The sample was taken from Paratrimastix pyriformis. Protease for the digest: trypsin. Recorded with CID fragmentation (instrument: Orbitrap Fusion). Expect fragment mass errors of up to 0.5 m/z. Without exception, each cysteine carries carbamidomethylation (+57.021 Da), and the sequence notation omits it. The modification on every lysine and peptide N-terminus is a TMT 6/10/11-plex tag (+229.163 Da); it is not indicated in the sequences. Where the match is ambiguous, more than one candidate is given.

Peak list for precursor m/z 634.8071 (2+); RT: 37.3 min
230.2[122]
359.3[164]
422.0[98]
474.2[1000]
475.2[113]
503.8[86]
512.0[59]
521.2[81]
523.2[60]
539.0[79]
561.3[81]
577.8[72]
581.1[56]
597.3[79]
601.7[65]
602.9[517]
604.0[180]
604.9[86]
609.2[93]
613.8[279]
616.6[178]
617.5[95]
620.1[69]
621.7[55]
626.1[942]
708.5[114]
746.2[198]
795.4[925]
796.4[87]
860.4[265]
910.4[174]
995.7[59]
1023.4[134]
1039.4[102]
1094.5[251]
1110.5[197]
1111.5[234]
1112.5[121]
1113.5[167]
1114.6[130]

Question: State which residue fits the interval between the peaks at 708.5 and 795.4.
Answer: The separation is 86.9, consistent with serine (S) at residue mass 87.0.

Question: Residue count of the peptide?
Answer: Length: 9 residues.

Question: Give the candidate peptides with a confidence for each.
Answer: EDSANNYAR (99%)

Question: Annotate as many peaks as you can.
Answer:
b1 359.3
b2 474.2
b2 isotope 475.2
y4 523.2
b3 561.3
p-H2O^2 626.1
y6 708.5
y7 795.4
y7 isotope 796.4
b6 860.4
y8 910.4
b7 1023.4
b8 1094.5

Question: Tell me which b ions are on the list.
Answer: b1, b2, b3, b6, b7 and b8.

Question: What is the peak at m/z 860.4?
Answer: Ion: b6. m/z: 860.4. Corresponds to the first 6 residues (EDSANN), charge 1+.

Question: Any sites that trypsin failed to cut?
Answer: Count: 0.